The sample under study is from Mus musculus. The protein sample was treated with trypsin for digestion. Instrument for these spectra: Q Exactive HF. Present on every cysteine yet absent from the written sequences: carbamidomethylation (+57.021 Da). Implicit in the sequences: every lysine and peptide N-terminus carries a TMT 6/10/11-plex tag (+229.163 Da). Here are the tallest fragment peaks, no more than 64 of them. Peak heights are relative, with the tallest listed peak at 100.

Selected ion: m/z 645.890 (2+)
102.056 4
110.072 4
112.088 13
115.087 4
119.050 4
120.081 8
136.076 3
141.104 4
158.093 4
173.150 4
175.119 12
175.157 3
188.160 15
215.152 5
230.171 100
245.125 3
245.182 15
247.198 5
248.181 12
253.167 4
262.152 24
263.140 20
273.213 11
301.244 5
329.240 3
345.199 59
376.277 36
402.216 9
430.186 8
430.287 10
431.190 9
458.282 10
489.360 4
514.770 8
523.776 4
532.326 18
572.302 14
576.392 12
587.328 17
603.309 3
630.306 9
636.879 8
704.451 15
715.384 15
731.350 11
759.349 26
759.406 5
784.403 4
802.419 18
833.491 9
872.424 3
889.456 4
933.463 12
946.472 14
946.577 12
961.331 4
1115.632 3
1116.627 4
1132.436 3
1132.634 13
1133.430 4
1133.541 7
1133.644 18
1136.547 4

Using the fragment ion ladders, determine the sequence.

The precursor ion at m/z 645.890 carries charge 2+, so its neutral mass is 1289.765 Da.

y series (read from the C-terminus; start 19.018, water plus a proton):
y1 376.277: +357.259 = K(+229.16)
y2 489.360: +113.083 = L/I
y3 576.392: +87.032 = S
y4 704.451: +128.059 = Q
y5 833.491: +129.040 = E
y6 946.577: +113.086 = L/I
Last y ion to whole peptide (MH+): 344.20 = D with the terminal +229.16

From the N-terminus, the b series, with one proton (1.007) as its origin:
b1 345.199: +344.192 = D with the terminal +229.16
b2 458.282: +113.083 = L/I
b3 587.328: +129.046 = E
b4 715.384: +128.056 = Q
b5 802.419: +87.035 = S
The gap from the last b ion to the whole peptide (MH+, less water) is 470.34, which corresponds to a gap, perhaps K(+229.16) + L/I

The peptide DIEQSIK is the match, with a theoretical mass of 1289.760 Da. Caveat: nothing in these steps tells L from I.

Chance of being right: 99%
Peak identities: 230.171 -> intact tag | 345.199 -> b1 | 376.277 -> y1 | 802.419 -> b5 | 587.328 -> b3 | 715.384 -> b4 | 704.451 -> y4 | 946.577 -> y6 | 576.392 -> y3 | 458.282 -> b2 | 430.287 -> a2 | 833.491 -> y5 | 636.879 -> precursor-H2O²⁺ | 102.056 -> imm(E) | 784.403 -> b5-H2O | 489.360 -> y2